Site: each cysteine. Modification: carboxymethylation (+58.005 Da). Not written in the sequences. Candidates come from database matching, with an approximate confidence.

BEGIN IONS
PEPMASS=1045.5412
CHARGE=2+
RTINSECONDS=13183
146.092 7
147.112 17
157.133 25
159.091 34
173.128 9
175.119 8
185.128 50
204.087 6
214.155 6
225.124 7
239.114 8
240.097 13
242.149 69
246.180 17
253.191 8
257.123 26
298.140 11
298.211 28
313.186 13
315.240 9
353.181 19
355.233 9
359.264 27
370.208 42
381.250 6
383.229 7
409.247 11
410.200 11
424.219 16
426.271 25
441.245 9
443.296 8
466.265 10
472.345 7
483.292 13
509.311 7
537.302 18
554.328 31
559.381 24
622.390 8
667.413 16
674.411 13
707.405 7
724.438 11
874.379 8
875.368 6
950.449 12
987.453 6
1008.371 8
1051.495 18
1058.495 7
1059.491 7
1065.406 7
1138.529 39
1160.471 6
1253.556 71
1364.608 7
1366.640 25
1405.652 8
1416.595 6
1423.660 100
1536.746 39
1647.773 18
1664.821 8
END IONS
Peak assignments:
147.112	y1 +K
246.180	y2 +V
359.264	y3 +L
472.345	y4 +I
559.381	y5 +S
674.411	y6 +D
950.449	y8 +CD
1051.495	y9 +T
1138.529	y10 +S
1253.556	y11 +N[Deamidated]
1366.640	y12 +L
1423.660	y13 +G
1536.746	y14 +L
185.128	b2 +AI
298.211	b3 +L
426.271	b4 +Q
554.328	b5 +Q
667.413	b6 +L
724.438	b7 +G
1405.652	y13-H2O
1647.773	y15-NH3
409.247	b4-NH3
537.302	b5-NH3
707.405	b7-NH3
157.133	a2
214.155	internal-LQ-CO
242.149	internal-LQ
257.123	internal-QQ
355.233	internal-ILQ
370.208	internal-LQQ
483.292	internal-ILQQ
Peptide: AILQQLGLN[Deamidated]STCDDSILVK (0.99)
PTMs: deamidation on N9
Molecular formula: C89H152N22O33S
Monoisotopic mass: 2089.0613 Da
Mass error: +3.1 ppm
Explained intensity: 73%
Backbone bonds with an ion: 16 of 18

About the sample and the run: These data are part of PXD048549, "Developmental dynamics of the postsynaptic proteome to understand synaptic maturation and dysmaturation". The study covers Callithrix jacchus and Mus musculus. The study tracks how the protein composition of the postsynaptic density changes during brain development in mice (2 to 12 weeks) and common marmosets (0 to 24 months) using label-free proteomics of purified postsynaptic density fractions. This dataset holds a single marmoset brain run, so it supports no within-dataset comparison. Recorded for this sample: health: normal; time: adult; extract: postsynaptic density fraction. The protein sample was treated with trypsin for digestion. Precursors were fragmented using HCD; instrument: Q Exactive HF-X.